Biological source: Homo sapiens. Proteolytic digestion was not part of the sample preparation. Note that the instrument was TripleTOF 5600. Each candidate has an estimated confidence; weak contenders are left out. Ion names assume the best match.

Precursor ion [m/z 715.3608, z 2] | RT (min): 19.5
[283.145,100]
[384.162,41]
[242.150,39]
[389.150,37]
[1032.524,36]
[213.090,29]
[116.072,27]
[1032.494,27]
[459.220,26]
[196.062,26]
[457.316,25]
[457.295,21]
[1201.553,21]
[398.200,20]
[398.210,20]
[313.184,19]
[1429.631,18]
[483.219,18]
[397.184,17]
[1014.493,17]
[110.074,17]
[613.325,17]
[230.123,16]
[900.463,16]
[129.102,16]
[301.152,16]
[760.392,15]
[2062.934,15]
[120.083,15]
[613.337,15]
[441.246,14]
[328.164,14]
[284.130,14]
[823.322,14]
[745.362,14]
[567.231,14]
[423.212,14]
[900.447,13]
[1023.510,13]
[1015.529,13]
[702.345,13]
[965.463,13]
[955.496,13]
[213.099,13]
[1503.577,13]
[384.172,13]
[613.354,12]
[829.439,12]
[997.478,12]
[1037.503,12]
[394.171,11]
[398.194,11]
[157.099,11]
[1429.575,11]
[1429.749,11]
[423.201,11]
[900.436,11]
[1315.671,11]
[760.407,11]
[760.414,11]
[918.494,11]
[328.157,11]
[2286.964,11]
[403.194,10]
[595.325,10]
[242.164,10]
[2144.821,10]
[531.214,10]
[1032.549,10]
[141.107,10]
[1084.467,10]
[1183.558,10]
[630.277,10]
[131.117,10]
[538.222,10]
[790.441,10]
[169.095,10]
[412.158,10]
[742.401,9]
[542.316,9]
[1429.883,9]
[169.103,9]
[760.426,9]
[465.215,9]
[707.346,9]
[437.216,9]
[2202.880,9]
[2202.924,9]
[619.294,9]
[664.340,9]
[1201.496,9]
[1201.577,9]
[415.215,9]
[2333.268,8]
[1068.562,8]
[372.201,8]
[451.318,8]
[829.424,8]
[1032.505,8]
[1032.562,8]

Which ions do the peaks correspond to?
116.072 [y1 +P], 301.152 [y3 +AN], 398.200 [y4 +P], 242.150 [b2 +IQ], 313.184 [b3 +A], 441.246 [b4 +Q], 613.325 [b6 +TA], 760.392 [b7 +F], 918.494 [b9 +SA], 1032.505 [b10 +N], 213.090 [y2-NH3], 284.130 [y3-NH3], 595.325 [b6-H2O], 742.401 [b7-H2O], 829.424 [b8-H2O], 900.463 [b9-H2O], 1014.493 [b10-H2O], 1183.558 [b12-NH3], 328.164 [int QAQ], 397.184 [int NPAN], 120.083 [imm F]

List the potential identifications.
- IQAQTAFSANPANP: 99%

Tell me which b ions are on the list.
b2, b3, b4, b6, b7, b9 and b10.

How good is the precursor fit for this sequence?
Calculated m/z: 715.3571; error: +5.1 ppm.